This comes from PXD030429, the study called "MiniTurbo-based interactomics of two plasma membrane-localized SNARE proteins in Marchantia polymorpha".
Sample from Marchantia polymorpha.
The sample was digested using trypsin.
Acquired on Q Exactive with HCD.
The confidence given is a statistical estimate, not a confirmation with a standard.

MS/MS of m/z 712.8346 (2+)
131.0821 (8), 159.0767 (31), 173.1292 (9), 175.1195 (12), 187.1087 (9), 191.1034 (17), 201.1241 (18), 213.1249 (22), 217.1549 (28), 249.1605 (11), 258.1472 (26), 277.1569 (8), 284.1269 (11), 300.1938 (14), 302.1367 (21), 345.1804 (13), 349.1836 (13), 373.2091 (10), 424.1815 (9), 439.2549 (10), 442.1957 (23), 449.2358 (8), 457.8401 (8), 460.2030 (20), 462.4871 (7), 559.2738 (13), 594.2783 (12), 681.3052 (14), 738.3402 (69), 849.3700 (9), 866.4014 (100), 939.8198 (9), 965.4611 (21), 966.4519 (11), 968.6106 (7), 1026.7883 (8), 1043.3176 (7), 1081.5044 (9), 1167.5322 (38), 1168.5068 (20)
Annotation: 175.1195 y1 +R, 349.1836 y3 +SS, 594.2783 y6 +SSA, 681.3052 y7 +S, 738.3402 y8 +G, 866.4014 y9 +Q, 965.4611 y10 +V, 1167.5322 y12 +SD, 159.0767 b2 +SA, 258.1472 b3 +V, 345.1804 b4 +S, 460.2030 b5 +D, 559.2738 b6 +V, 849.3700 y9-NH3, 442.1957 b5-H2O, 131.0821 a2, 187.1087 internal-VS, 284.1269 internal-VSD-H2O, 302.1367 internal-VSD
Possible sequences:
#1 SAVSDVQGSSSASSR [confident]
PTMs: none
Calculated monoisotopic mass: 1423.6539 Da
Intensity explained: 65%
Measured neutral mass: 1423.655 Da
Order taken from the database: S1-A2, S10-A12